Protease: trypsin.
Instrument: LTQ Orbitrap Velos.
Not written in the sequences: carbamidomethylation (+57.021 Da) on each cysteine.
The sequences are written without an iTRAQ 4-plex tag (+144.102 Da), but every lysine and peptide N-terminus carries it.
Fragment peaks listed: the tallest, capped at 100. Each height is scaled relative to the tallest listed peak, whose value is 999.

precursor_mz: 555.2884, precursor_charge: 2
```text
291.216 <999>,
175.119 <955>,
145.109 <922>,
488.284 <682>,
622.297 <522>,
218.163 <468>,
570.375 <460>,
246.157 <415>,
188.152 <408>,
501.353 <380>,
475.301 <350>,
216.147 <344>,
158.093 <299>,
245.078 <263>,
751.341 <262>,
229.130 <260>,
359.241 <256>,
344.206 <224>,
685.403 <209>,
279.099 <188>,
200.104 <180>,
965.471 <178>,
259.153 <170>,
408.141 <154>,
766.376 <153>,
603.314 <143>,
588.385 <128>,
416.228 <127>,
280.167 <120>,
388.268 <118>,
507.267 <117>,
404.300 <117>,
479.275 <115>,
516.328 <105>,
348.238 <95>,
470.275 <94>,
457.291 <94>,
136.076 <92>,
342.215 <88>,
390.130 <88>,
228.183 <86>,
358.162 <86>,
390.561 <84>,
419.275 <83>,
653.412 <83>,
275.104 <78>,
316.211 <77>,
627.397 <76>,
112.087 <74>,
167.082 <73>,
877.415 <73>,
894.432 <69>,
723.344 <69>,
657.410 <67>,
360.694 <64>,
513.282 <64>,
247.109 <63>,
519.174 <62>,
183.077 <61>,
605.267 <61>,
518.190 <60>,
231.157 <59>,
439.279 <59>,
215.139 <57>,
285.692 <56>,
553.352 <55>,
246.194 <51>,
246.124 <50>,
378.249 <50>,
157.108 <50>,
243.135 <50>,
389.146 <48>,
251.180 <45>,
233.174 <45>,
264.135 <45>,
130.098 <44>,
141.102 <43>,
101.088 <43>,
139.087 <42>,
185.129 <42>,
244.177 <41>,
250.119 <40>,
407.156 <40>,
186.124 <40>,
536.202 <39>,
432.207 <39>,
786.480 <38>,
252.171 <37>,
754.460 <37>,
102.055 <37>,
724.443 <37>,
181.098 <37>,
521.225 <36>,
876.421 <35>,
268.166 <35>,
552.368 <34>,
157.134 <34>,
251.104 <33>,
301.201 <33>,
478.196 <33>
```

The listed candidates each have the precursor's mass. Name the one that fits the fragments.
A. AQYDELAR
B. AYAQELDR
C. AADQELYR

A
In terms of matched b and y ions, the counts are 12 for A, 3 for B and 3 for C.

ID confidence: 99%
Peaks accounted for: 175.119 -> y1, 246.157 -> y2, 359.241 -> y3, 488.284 -> y4, 603.314 -> y5, 766.376 -> y6, 894.432 -> y7, 216.147 -> b1, 344.206 -> b2, 507.267 -> b3, 622.297 -> b4, 751.341 -> b5, 157.108 -> y1-H2O, 158.093 -> y1-NH3, 229.130 -> y2-NH3, 342.215 -> y3-NH3, 470.275 -> y4-H2O, 876.421 -> y7-H2O, 877.415 -> y7-NH3, 605.267 -> b4-NH3, 188.152 -> a1, 316.211 -> a2, 479.275 -> a3, 723.344 -> a5, 358.162 -> int. DEL, 390.130 -> int. YDE-H2O, 407.156 -> int. QYD, 408.141 -> int. YDE, 521.225 -> int. YDEL, 536.202 -> int. QYDE, 102.055 -> immonium E, 112.087 -> immonium R-NH3, 136.076 -> immonium Y, 145.109 -> whole tag